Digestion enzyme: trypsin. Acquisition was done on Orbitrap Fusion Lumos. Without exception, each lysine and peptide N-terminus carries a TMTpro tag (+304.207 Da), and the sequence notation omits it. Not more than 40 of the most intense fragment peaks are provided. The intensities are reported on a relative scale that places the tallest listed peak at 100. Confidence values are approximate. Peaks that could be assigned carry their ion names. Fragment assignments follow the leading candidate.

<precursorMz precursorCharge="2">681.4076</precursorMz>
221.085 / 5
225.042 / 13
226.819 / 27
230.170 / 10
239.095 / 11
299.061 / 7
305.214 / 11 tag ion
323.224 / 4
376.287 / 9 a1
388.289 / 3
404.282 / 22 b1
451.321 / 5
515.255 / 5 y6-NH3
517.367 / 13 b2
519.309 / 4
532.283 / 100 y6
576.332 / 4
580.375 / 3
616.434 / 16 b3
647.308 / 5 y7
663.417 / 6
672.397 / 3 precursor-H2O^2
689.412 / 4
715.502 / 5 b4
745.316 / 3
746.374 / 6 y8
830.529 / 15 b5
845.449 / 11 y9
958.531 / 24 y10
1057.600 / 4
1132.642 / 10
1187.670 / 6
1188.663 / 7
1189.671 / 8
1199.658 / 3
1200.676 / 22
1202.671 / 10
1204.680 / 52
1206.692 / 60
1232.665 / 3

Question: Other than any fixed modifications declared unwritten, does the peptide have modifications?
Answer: Modifications to report: none.

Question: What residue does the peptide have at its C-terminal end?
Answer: Arginine [R].

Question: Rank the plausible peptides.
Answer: VLVVDGGGSVR [99%]

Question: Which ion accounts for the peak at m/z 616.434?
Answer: The signal at m/z 616.434 is annotated b3: the first 3 residues (VLV), charge 1+.

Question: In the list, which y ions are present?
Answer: y6, y7, y8, y9 and y10.

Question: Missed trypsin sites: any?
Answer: None.